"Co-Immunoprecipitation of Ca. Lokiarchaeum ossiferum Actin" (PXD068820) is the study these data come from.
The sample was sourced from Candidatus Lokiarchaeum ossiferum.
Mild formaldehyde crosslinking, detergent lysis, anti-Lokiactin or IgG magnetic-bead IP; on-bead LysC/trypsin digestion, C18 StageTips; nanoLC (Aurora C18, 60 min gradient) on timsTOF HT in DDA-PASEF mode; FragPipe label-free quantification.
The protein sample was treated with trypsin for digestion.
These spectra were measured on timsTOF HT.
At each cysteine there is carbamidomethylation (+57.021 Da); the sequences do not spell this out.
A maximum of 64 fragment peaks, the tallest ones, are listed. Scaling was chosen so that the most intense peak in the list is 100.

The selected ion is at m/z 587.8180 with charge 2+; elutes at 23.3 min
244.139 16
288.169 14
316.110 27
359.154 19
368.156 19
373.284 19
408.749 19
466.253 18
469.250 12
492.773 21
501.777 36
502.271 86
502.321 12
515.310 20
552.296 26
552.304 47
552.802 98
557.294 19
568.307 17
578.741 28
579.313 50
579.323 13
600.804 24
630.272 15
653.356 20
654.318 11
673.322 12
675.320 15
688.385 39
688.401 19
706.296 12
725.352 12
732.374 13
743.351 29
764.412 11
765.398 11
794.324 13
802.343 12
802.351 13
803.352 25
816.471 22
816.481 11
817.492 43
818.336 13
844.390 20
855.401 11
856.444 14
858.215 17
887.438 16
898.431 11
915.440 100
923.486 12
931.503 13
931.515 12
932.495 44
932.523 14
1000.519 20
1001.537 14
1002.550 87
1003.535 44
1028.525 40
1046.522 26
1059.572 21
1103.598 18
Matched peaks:
- y3, 373.284
- y4, 502.321
- y6, 688.385
- y7, 816.481
- y7++, 408.749
- y8, 931.515
- y8++, 466.253
- y9, 1002.550
- y9++, 501.777
- y10, 1103.598
- y10++, 552.304
- b4, 359.154
- b7, 673.322
- b8, 802.351
- b9, 915.440
- b10, 1028.525
- y9-H2O++, 492.773
- b9-NH3, 898.431
- precursor-NH3++, 579.313
- y8 isotope, 932.523
Rank 1: ATADKGEELLK
Match confidence: high
Modified residues: none
Elemental formula: C50H87N13O19
Monoisotopic mass: 1173.6241 Da
Matched intensity: 38%
Species: Candidatus Lokiarchaeum
Order not shown by the fragments: G6-E7